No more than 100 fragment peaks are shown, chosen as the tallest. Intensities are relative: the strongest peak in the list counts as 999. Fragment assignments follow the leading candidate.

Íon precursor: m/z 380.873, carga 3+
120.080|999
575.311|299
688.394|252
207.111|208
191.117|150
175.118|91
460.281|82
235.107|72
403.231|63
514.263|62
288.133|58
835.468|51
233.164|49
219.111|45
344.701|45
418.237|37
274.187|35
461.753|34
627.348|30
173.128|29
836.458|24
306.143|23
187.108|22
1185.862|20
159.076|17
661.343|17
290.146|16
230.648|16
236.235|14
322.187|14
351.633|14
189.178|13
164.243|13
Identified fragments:
120.080  immonium F
575.311  y4
688.394  y5
207.111  internal SF-28
191.117  a2
175.118  y1
460.281  y3
235.107  internal SF
288.133  b3-18
835.468  y6
219.111  b2
344.701  y5^2
418.237  y6^2
274.187  y2
461.753  y7^2
306.143  b3
159.076  internal AS
230.648  y3^2
Call: FASFIDK[+58.0055]VR [medium, 75%]

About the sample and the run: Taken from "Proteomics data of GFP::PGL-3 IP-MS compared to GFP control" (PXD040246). Taxon: Caenorhabditis elegans. Sample conditions: material: embryos; treatment: heat stress (26 °C); extract: GFP-Trap immunoprecipitation. The digesting enzyme was trypsin. These are HCD spectra acquired on Orbitrap Exploris 480.